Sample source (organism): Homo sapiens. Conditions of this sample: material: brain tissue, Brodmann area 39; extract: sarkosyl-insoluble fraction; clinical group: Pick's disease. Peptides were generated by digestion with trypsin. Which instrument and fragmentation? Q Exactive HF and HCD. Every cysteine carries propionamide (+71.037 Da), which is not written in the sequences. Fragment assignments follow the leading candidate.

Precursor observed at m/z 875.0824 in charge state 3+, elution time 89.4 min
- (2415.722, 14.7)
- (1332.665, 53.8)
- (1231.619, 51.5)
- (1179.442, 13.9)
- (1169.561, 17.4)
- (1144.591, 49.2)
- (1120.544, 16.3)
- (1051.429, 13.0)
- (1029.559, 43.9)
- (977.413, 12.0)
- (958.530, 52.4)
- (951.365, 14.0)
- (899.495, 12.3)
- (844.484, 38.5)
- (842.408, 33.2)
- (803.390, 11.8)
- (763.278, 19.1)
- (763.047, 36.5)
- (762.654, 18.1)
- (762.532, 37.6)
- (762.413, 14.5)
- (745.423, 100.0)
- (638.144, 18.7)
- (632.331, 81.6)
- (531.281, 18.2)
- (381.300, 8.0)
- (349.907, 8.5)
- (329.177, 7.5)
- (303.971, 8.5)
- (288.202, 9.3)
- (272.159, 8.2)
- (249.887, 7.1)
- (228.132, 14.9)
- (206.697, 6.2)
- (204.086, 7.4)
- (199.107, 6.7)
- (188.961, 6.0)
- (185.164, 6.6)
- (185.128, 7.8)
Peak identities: b2 at 228.132, internal-GIT at 272.159, y2 at 288.202, a3 at 329.177, y4 at 531.281, y5 at 632.331, y6 at 745.423, y7 at 844.484, b8 at 951.365, y8 at 958.530, y9 at 1029.559, y10 at 1144.591, y11 at 1231.619, y12 at 1332.665
Possible peptides:
1) LNEDM[Oxidation]ACSVAGITSDANVLTNELR	very high, 99%
Modified residues: oxidation on M5; Theoretical neutral mass: 2622.2265 Da; Intensity explained: 60%; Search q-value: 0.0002; Neutral mass: 2622.225 Da; Stretches of unproven order: L1-N2, E3-S8, V9-I12, N21-E22, L23-R24